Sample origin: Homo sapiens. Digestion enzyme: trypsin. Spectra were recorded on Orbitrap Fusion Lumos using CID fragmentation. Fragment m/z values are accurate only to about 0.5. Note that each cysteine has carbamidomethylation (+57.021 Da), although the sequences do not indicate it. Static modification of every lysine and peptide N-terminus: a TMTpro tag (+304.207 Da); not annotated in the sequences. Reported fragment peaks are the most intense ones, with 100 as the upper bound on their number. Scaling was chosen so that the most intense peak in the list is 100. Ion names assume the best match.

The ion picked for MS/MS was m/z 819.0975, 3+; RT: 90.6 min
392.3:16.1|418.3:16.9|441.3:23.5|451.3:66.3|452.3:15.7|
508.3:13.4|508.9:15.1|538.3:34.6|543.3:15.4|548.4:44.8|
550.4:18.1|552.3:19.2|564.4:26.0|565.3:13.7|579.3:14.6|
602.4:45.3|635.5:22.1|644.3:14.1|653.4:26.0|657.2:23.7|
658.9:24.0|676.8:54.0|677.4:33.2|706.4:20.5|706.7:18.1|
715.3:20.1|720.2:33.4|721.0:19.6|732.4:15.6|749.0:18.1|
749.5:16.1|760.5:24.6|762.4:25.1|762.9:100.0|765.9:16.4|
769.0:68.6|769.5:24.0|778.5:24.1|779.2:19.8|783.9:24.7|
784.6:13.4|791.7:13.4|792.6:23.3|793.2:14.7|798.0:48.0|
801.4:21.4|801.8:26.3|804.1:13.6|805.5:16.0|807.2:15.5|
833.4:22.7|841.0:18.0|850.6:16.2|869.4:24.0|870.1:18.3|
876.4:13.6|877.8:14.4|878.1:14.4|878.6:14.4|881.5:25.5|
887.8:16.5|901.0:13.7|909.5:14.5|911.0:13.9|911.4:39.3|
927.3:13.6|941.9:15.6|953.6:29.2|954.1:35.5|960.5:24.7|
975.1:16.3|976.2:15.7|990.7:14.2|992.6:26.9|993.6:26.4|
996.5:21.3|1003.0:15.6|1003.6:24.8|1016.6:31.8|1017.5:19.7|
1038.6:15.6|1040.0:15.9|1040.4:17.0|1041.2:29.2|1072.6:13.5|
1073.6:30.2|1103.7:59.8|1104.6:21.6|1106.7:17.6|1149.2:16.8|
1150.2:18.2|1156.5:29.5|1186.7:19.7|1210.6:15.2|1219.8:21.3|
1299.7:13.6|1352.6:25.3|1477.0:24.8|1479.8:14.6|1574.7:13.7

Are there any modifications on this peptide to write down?
No, nothing to report.

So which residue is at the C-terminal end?
Residue: lysine (K).

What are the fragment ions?
b1 (392.3), y5²⁺ (441.3), y1 (451.3), y1+i (452.3), y2 (538.3), b8²⁺ (552.3), b3 (602.4), y3 (653.4), y9²⁺ (676.8), y10²⁺ (720.2), y5 (881.5), y6 (996.5), b16²⁺ (1003.0), b7 (1016.6), b7+i (1017.5), b8 (1103.7), b8+i (1104.6), y7 (1156.5), b10 (1299.7), y9 (1352.6), b12 (1574.7)

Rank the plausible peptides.
SPLPLGFSPVCDPMDSK
Assignment confidence: 0.99
Alternative assignments: none close

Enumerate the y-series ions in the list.
y1, y2, y3, y5, y6, y7, y9 and y10.

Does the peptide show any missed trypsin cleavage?
There are none.

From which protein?
Multivesicular body subunit 12A (MVB12A, Q96EY5), residues 80 to 96.